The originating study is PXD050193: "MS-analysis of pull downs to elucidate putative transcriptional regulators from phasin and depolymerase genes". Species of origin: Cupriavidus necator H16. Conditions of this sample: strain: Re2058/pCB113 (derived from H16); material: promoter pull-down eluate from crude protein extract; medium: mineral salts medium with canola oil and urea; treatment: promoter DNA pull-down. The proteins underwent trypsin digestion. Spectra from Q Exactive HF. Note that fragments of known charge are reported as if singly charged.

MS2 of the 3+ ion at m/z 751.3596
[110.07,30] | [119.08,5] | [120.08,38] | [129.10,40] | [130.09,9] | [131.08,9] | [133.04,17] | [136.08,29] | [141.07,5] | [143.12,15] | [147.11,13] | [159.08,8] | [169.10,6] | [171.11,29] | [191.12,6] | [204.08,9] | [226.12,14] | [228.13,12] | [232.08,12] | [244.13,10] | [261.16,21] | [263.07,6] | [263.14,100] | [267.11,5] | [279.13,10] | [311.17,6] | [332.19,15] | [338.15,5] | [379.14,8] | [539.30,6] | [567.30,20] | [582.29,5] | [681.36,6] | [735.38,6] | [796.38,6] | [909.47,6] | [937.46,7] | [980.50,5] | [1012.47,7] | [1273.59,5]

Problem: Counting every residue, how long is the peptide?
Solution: A total of 21 residues.

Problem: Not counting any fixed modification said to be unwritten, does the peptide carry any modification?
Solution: Yes. To be listed: carbamidomethylation on C5.

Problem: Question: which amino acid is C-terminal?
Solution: Lysine, i.e. K.

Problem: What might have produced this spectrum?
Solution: LGGTC(+57.02)AFIDAEHALDVSYANK, probability 99%

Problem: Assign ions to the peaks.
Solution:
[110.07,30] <immonium H> | [119.08,5] <unknown> | [120.08,38] <immonium F> | [129.10,40] <y1-H2O> | [130.09,9] <y1-NH3> | [131.08,9] <y2^2> | [133.04,17] <immonium C(cam)> | [136.08,29] <immonium Y> | [141.07,5] <internal GT-H2O> | [143.12,15] <a2> | [147.11,13] <y1> | [159.08,8] <internal GT> | [169.10,6] <unknown> | [171.11,29] <b2> | [191.12,6] <unknown> | [204.08,9] <internal C(+57.02)A-CO> | [226.12,14] <unknown> | [228.13,12] <b3> | [232.08,12] <internal C(+57.02)A> | [244.13,10] <y2-NH3> | [261.16,21] <y2> | [263.07,6] <unknown> | [263.14,100] <unknown> | [267.11,5] <internal EH> | [279.13,10] <unknown> | [311.17,6] <b4-H2O> | [332.19,15] <y3> | [338.15,5] <internal AEH> | [379.14,8] <internal C(+57.02)AF> | [539.30,6] <unknown> | [567.30,20] <unknown> | [582.29,5] <y5> | [681.36,6] <y6> | [735.38,6] <unknown> | [796.38,6] <y7> | [909.47,6] <y8> | [937.46,7] <unknown> | [980.50,5] <y9> | [1012.47,7] <unknown> | [1273.59,5] <unknown>

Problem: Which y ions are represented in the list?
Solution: y1, y2, y3, y5, y6, y7, y8 and y9.

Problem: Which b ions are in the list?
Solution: b2 and b3.

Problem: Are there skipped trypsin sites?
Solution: No.